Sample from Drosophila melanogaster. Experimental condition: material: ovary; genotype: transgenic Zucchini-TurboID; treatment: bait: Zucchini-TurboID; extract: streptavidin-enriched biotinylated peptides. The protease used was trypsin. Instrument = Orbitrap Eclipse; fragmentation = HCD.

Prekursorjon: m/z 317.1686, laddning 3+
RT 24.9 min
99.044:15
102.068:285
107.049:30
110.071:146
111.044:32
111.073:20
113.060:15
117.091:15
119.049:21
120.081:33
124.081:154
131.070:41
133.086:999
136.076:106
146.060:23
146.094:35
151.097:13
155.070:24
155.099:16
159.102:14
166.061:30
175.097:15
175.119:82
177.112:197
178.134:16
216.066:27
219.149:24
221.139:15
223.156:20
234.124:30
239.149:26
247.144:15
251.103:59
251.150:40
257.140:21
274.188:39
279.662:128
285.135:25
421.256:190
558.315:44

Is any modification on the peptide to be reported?
Negative.

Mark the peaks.
y(1) +R: 175.119
y(2) +V: 274.188
y(3) +F: 421.256
y(4) +H: 558.315
y(4)²⁺: 279.662
a(2): 251.103
immonium H: 110.071
immonium F: 120.081
immonium Y: 136.076
immonium H 13C: 111.073

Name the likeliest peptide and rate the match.
DYLHFVR (confidence 95%)

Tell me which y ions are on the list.
y1, y2, y3 and y4.

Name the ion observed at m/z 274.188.
m/z 274.188 is labelled y(2), which refers to the last 2 residues (VR), charge 1+.

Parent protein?
Small ribosomal subunit protein uS17 (RpS11, Q0E9B6), residues 88 to 94; the same sequence is also encoded elsewhere (other genes: 1).

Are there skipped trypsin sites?
No missed cleavages.